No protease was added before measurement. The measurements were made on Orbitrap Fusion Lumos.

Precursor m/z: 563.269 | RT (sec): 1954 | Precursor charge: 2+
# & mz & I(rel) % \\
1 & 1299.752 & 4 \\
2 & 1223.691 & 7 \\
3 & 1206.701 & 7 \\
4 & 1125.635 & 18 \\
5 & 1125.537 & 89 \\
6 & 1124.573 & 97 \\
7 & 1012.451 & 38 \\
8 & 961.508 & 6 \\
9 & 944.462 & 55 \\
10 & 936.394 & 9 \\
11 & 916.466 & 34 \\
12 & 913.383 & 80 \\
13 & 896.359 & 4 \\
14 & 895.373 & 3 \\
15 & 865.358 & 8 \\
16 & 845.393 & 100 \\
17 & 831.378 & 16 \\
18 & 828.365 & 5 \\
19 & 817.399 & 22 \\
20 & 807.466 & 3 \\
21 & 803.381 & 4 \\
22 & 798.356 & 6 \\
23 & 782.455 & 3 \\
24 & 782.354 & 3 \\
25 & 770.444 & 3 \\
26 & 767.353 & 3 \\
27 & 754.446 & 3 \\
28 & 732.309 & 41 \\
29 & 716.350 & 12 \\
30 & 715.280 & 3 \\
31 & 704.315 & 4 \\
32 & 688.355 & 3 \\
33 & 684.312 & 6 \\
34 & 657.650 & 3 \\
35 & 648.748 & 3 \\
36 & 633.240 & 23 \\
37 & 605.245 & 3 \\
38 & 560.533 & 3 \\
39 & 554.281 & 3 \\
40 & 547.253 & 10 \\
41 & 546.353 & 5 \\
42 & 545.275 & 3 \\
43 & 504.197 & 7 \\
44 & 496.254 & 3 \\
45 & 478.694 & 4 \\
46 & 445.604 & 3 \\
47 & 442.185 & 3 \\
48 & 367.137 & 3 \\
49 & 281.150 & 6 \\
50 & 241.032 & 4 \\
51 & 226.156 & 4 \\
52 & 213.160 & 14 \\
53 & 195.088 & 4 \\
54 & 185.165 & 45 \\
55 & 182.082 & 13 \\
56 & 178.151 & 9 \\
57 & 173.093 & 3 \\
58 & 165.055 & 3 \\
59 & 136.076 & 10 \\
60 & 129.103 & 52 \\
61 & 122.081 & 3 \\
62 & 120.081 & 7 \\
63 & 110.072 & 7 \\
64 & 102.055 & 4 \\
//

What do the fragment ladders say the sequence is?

The precursor has m/z 563.269 and charge 2+, which gives a neutral mass of 1124.523 Da.

Beginning at water plus a proton (19.018), read the y ions from the C-terminus:
y1 182.082: +163.064 = Y
y2 281.150: +99.068 = V
y4 547.253: +266.103 = possibly E + H
y5 684.312: +137.059 = H
y6 798.356: +114.044 = N
y7 913.383: +115.027 = D
y8 1012.451: +99.068 = V
Between the last y ion and the whole peptide (MH+): 113.08 = L/I

b ladder, starting at 1.007 for a proton, read from the N-terminus:
b2 213.160: +212.153 = possibly L/I + V
b(n) 716.350: +503.190 = an unassigned stretch
b(n) 845.393: +129.043 = E
b(n) 944.462: +99.069 = V
From the last b ion to the whole peptide (MH+, less water): 163.06 = Y

Joining the ladders at b 716.350 and y 547.253: 137.07 = H

LVDNHHEVY is the matched peptide, and its calculated mass is 1124.525 Da. The ladders do not distinguish L from I.

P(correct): 99%
Explained peaks:
182.082 y1
281.150 y2
547.253 y4
684.312 y5
798.356 y6
913.383 y7
1012.451 y8
213.160 b2
716.350 b6
845.393 b7
944.462 b8
895.373 y7-H2O
896.359 y7-NH3
828.365 b7-NH3
185.165 a2
688.355 a6
817.399 a7
916.466 a8
1125.537 parent
367.137 internal DNH
504.197 internal DNHH
102.055 Imm-E
110.072 Imm-H
136.076 Imm-Y